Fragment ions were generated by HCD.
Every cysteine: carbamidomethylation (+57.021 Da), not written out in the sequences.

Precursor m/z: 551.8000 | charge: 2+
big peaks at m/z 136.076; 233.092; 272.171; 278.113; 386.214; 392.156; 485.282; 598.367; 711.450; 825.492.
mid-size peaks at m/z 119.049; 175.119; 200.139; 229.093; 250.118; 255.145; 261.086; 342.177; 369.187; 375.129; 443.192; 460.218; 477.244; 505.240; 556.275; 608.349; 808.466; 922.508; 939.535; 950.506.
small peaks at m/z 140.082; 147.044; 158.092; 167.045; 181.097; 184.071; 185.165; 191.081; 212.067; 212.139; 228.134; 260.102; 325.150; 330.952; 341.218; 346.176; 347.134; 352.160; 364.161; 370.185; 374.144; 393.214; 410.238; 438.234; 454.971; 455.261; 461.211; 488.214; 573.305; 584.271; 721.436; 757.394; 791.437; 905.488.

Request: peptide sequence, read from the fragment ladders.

Taking the precursor at m/z 551.8000 with its charge of 2+, we get a neutral mass of 1101.585 Da.

y series | from C-terminus | start H2O + H+ (19.018):
y1 175.119: +156.101 = R
y2 272.171: +97.052 = P
y3 386.214: +114.043 = N
y4 485.282: +99.068 = V
y5 598.367: +113.085 = L/I
y6 711.450: +113.083 = L/I
y7 825.492: +114.042 = N
y8 939.535: +114.043 = N
Last y -> MH+ (whole peptide): 163.06 = Y

b series, read from the N-terminus, starting from a proton (1.007):
b2 278.113: +277.106 = a gap consistent with N + Y
b3 392.156: +114.043 = N
b4 505.240: +113.084 = L/I

Matched to YNNLIVNPR, 1101.593 Da calc. Note that the steps do not separate L from I.

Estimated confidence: high
Peak annotations:
- 598.367: y5
- 485.282: y4
- 136.076: Y immonium
- 825.492: y7
- 278.113: b2
- 711.450: y6
- 272.171: y2
- 392.156: b3
- 386.214: y3
- 255.145: y2-NH3
- 261.086: b2-NH3
- 375.129: b3-NH3
- 939.535: y8
- 229.093: int(NN)
- 369.187: y3-NH3
- 200.139: int(NL-CO)
- 175.119: y1
- 342.177: int(NNL)
- 505.240: b4
- 922.508: y8-NH3
- 808.466: y7-NH3
- 477.244: a4
- 250.118: a2
- 228.134: int(NL)
- 341.218: int(NLI)
- 488.214: b4-NH3
- 260.102: b2-H2O
- 364.161: a3
- 455.261: int(NNLI)
- 374.144: b3-H2O
- 158.092: y1-NH3